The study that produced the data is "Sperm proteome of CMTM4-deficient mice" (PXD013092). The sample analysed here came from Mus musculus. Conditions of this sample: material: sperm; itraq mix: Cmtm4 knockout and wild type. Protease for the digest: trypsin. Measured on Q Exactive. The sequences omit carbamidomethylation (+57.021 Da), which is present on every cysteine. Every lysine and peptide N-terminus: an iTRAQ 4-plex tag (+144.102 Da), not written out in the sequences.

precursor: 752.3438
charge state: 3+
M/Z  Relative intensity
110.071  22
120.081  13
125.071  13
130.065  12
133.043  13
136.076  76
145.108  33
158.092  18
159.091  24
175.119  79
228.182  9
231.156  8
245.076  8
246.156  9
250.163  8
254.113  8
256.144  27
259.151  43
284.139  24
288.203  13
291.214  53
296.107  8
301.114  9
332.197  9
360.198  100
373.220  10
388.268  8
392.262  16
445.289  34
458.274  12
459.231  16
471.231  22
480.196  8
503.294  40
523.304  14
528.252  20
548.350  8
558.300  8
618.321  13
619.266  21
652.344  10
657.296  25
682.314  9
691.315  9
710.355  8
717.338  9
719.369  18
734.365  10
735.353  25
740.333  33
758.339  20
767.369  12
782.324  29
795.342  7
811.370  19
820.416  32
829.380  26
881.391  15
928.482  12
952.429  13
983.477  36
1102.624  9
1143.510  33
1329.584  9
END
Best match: NPDGETAPWCYTTDSQLR (0.99)
Precursor mass error: +0.6 ppm | Intensity explained: 53% | Cleavages seen: 15 of 17 | Taxon: Mus musculus | Measured neutral mass: 2254.010 Da | Residues whose order the peaks leave open: P2-D3, S15-Q16
Assigned peaks: {"175.119": "y1", "136.076": "Imm-Y", "259.151": "b1", "503.294": "y4", "983.477": "y8", "145.108": "cleaved tag", "740.333": "b6-H2O", "1143.510": "y9", "820.416": "y7", "256.144": "int(PW-CO)", "829.380": "b7", "657.296": "b5", "284.139": "int(PW)", "159.091": "Imm-W", "471.231": "b3", "758.339": "b6", "528.252": "b4", "811.370": "b7-H2O", "158.092": "y1-NH3", "719.369": "y6", "618.321": "y5", "133.043": "Imm-C(cam)", "288.203": "y2", "1329.584": "y10", "231.156": "a1"}